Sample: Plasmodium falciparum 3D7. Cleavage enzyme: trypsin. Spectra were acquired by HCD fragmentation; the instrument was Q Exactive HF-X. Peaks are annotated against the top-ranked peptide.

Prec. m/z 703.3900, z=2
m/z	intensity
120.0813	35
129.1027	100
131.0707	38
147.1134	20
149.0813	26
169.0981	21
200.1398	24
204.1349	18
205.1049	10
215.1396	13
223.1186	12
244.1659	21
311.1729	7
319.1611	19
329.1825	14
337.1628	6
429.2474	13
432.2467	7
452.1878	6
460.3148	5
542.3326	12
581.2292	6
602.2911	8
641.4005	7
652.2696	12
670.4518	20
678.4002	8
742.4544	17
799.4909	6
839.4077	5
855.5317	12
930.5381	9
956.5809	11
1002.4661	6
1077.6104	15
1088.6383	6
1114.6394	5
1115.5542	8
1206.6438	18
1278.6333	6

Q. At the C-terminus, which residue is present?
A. Lysine [K].

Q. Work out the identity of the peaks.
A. 120.0813 -> imm F; 129.1027 -> y(1)-H2O; 147.1134 -> y(1); 200.1398 -> b(2); 311.1729 -> b(3)-H2O; 329.1825 -> b(3); 460.3148 -> y(4); 670.4518 -> y(6); 799.4909 -> y(7); 930.5381 -> y(8); 1077.6104 -> y(9); 1206.6438 -> y(10)

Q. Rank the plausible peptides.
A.
#1 AKEFMEPLTLVK (confidence 0.99)

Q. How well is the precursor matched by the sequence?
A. With a calculated m/z of 703.3916, the error comes to -2.3 ppm.